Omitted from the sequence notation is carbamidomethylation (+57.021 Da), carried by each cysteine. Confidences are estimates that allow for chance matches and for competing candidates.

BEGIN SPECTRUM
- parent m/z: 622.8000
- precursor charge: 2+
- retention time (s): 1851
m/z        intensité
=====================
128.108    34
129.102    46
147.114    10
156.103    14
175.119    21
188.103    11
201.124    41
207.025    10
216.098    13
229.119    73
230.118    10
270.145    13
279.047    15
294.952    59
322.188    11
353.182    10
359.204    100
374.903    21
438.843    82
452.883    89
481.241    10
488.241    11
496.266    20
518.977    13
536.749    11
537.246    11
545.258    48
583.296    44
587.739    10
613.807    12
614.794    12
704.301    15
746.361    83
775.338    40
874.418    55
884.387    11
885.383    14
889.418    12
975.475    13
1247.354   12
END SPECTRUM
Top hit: [Acetyl]-INTQYSHPSR
Certainty: highly likely, 90%
PTMs: acetylation on the N-terminus | Calculated monoisotopic mass: 1243.5945 Da | Precursor mass error: -7.3 ppm | Share of listed intensity explained: 47% | Backbone bonds with an ion: 8 of 9 | Taxon: Homo sapiens | Precursor neutral mass: 1243.585 Da | Order not shown by the fragments: P8-S9
Peak labels: [(175.119, "y1"), (359.204, "y3"), (496.266, "y4"), (583.296, "y5"), (746.361, "y6"), (874.418, "y7"), (975.475, "y8"), (488.241, "y8^2"), (545.258, "y9^2"), (156.103, "b1"), (270.145, "b2"), (536.749, "y9-NH3^2"), (353.182, "b3-H2O"), (481.241, "b4-H2O"), (128.108, "a1"), (613.807, "precursor-H2O^2"), (188.103, "NT-CO internal"), (216.098, "NT internal"), (537.246, "y9-NH3^2 13C")]

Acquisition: Taxonomy: Homo sapiens. The digest was prepared with trypsin. Fragmentation was done with HCD.